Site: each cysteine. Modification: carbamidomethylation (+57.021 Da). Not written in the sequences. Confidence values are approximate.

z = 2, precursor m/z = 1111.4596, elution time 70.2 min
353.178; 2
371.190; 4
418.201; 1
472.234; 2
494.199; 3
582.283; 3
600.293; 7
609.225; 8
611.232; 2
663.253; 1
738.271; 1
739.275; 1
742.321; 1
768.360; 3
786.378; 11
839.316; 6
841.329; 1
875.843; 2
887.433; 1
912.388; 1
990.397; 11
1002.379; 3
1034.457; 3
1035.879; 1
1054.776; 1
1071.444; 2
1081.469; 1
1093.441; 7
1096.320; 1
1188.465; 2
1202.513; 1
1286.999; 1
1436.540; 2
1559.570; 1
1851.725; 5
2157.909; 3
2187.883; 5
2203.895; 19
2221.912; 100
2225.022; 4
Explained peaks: 494.199: y4; 609.225: y5; 738.271: y6; 839.316: y7; 1002.379: y8; 1188.465: y9; 1436.540: y11; 875.843: y13²⁺; 1851.725: y14; 990.397: y15²⁺; 371.190: b3; 472.234: b4; 600.293: b5; 786.378: b6; 887.433: b7; 1034.457: b8; 353.178: b3-H2O; 582.283: b5-H2O; 768.360: b6-H2O; 1202.513: b9-H2O; 2221.912: p
Putative peptide: EIQTQWTM[Oxidation]WYTEDM[Oxidation]DGR (99%)
Modified residues: oxidation on M8 and oxidation on M14 | Calculated monoisotopic mass: 2220.9092 Da | Mass error: -2.1 ppm | Matched intensity: 76% | Protein: Multiple inositol polyphosphate phosphatase 1 (LOC116055165, A0A8C9ZC02) | Position in protein: 118-134 | Precursor neutral mass: 2220.905 Da | Residues whose order the peaks leave open: E1-I2, M14-R17

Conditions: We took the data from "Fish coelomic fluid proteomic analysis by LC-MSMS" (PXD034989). Proteolysis was carried out with trypsin. The measurements were made on timsTOF Pro.